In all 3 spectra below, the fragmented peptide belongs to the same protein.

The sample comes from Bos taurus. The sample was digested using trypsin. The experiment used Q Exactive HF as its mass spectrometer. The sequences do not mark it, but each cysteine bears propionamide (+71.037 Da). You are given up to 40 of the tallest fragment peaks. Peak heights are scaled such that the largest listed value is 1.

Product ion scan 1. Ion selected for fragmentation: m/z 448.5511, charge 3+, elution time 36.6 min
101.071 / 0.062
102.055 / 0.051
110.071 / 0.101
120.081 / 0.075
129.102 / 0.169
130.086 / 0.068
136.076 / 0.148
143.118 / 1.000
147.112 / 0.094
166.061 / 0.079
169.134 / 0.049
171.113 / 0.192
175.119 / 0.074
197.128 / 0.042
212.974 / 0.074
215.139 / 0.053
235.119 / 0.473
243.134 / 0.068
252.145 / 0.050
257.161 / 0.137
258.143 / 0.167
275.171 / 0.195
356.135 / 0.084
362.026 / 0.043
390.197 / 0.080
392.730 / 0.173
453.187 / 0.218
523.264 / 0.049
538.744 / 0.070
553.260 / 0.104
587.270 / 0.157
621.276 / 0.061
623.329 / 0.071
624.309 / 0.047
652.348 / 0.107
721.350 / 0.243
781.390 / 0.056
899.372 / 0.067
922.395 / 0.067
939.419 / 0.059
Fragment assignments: [(143.118, "a2+"), (235.119, "int. PH"), (721.350, "y6+"), (453.187, "int. PHW[+31.9898]"), (275.171, "y2+"), (171.113, "b2+"), (129.102, "y1-H2O+"), (258.143, "y2-NH3+"), (587.270, "y9++"), (136.076, "imm(Y)"), (257.161, "y2-H2O+"), (553.260, "y4+"), (110.071, "imm(H)"), (147.112, "y1+"), (356.135, "int. HW[+31.9898]"), (390.197, "y3+"), (538.744, "y8++"), (130.086, "y1-NH3+"), (922.395, "y7-NH3+"), (101.071, "imm(Q)"), (621.276, "int. PHW[+31.9898]PA"), (939.419, "y7+")]
Proposed sequence: GLPHW[+31.9898]PAYDQK, 90%

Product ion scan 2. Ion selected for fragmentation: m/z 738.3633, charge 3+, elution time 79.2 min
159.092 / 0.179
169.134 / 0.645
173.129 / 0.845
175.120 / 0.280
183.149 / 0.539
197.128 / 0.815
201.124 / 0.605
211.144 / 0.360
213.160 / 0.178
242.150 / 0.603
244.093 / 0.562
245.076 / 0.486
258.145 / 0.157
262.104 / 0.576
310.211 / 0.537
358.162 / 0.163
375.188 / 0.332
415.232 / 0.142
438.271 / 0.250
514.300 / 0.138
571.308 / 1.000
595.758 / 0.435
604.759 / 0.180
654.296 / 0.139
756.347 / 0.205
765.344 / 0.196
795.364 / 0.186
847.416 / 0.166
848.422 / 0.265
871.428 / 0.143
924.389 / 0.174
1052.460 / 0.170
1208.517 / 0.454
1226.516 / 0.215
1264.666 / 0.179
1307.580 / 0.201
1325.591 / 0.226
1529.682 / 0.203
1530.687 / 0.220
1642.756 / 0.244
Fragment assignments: [(571.308, "y5+"), (173.129, "a2+"), (197.128, "int. PV"), (169.134, "int. PV-CO"), (201.124, "b2+"), (242.150, "int. LQ"), (262.104, "y2+"), (244.093, "y2-H2O+"), (183.149, "int. IP-CO"), (310.211, "int. IPV"), (245.076, "y2-NH3+"), (1208.517, "b12-H2O+"), (211.144, "int. IP"), (375.188, "y3+"), (438.271, "int. PVLQ"), (1642.756, "b16+"), (1325.591, "b13+"), (1530.687, "b15+ M+1"), (1226.516, "b12+"), (756.347, "b15-H2O++"), (1529.682, "b15+"), (1307.580, "b13-H2O+"), (765.344, "b15++"), (795.364, "b8+"), (604.759, "b12-H2O++"), (213.160, "int. VI"), (924.389, "b9+"), (1052.460, "b10+"), (358.162, "y3-NH3+"), (415.232, "int. FGIP"), (654.296, "b13-H2O++")]
Proposed sequence: TVIGDHGDEQSSVFGIPVLQD, 99%

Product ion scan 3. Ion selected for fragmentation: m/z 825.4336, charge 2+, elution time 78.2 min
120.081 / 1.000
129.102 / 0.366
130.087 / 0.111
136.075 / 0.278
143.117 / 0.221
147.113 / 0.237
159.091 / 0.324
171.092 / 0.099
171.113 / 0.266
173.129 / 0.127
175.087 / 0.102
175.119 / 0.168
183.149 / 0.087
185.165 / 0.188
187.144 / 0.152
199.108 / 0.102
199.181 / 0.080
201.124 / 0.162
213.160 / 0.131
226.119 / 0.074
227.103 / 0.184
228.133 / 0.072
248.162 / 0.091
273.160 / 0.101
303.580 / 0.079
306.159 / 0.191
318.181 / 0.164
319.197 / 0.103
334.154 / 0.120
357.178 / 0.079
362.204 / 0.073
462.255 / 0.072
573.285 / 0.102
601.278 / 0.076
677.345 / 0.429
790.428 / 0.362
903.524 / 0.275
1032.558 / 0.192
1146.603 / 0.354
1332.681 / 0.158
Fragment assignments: [(120.081, "imm(F)"), (677.345, "y6+"), (129.102, "y1-H2O+"), (790.428, "y7+"), (1146.603, "y10+"), (159.091, "imm(W)"), (903.524, "y8+"), (171.113, "b2+"), (147.113, "y1+"), (143.117, "a2+"), (1032.558, "y9+"), (306.159, "int. FW-CO"), (318.181, "b3+"), (201.124, "int. LS"), (1332.681, "y11+"), (173.129, "int. LS-CO"), (334.154, "int. FW"), (130.087, "y1-NH3+"), (319.197, "y3+"), (573.285, "y5-NH3+"), (248.162, "y2+"), (357.178, "int. NEL"), (601.278, "b5-NH3+"), (462.255, "y4+")]
Proposed sequence: VAFWNELLSQE[+14.0157]ATK, 90%

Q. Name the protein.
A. Carboxylic ester hydrolase (BREH1, F6RL89).

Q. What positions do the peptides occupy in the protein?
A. TVIGDHGDEQSSVFGIPVLQD (463-483), GLPHWPAYDQK (513-523), VAFWNELLSQEATK (544-557).

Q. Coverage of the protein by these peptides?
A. Together they cover 46 out of 567 residues (8%).